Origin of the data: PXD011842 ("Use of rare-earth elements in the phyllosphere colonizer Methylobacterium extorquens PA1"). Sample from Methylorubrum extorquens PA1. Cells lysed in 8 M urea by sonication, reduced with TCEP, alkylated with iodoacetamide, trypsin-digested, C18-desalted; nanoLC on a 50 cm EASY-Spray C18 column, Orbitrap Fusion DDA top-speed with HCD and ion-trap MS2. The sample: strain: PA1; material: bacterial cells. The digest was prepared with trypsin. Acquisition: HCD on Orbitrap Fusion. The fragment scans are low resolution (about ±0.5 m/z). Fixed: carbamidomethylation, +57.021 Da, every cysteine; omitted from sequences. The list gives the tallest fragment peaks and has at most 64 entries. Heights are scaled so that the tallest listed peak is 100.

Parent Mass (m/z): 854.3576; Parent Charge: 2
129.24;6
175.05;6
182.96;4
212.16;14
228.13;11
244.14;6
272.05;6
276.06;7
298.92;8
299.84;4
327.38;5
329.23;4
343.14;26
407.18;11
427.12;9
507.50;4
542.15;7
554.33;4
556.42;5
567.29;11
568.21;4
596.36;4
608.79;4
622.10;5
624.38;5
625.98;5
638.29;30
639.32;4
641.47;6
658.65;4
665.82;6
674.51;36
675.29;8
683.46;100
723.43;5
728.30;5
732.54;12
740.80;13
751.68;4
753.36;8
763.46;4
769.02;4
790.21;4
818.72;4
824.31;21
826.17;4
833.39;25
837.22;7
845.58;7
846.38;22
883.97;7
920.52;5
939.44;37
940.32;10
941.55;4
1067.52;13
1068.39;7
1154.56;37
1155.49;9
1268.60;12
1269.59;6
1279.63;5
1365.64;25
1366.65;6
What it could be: {"AGVDPNSQDADACMTR": 0.99}
Modified residues: only the fixed ones | Error: +1.1 ppm | Matched intensity: 66% | Backbone bonds with an ion: 13 of 15 | Cleavage: one end was not made by the enzyme
Explained peaks: [(129.24, "b2"), (175.05, "y1"), (228.13, "b3"), (343.14, "b4"), (407.18, "y3"), (554.33, "b6"), (567.29, "y4"), (568.21, "y4+i"), (624.38, "b7-NH3"), (638.29, "y5"), (639.32, "y5+i"), (641.47, "b7"), (674.51, "y12-H2O²⁺"), (683.46, "y12²⁺"), (740.80, "y13²⁺"), (753.36, "y6"), (824.31, "y7"), (845.58, "p-H2O²⁺"), (939.44, "y8"), (940.32, "y8+i"), (1067.52, "y9"), (1068.39, "y9+i"), (1154.56, "y10"), (1155.49, "y10+i"), (1268.60, "y11"), (1269.59, "y11+i"), (1365.64, "y12"), (1366.65, "y12+i")]